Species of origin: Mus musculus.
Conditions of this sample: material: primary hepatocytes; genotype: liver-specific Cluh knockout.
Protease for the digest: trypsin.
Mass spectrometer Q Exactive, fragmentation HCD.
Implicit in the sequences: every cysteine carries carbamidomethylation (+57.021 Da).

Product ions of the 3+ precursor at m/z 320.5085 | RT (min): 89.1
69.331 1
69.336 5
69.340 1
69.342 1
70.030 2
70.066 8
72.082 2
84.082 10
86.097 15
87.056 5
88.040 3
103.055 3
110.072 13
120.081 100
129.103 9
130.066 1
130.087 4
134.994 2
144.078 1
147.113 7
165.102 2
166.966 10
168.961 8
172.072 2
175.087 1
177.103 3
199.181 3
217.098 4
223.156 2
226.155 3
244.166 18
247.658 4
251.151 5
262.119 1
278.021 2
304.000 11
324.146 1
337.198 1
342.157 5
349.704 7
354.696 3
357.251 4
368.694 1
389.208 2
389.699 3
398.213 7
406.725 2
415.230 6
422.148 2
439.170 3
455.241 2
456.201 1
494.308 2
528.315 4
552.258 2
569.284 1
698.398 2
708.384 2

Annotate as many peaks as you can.
147.113 -> y1, 244.166 -> y2, 357.251 -> y3, 494.308 -> y4, 247.658 -> y4^2, 698.398 -> y6, 349.704 -> y6^2, 406.725 -> y7^2, 262.119 -> b2, 129.103 -> y1-18, 130.087 -> y1-17, 226.155 -> y2-18, 398.213 -> y7-17^2, 144.078 -> int NG-28, 172.072 -> int NG, 223.156 -> int HL-28, 251.151 -> int HL, 342.157 -> int GFH, 455.241 -> int GFHL, 456.201 -> int NGFH, 70.066 -> P immonium, 84.082 -> K-17 immonium, 86.097 -> L/I immonium, 87.056 -> N immonium, 110.072 -> H immonium, 120.081 -> F immonium

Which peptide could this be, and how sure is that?
FNGFHLPK (0.99)

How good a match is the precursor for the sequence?
Taking 320.5081 as the calculated m/z, the error equals +1.2 ppm.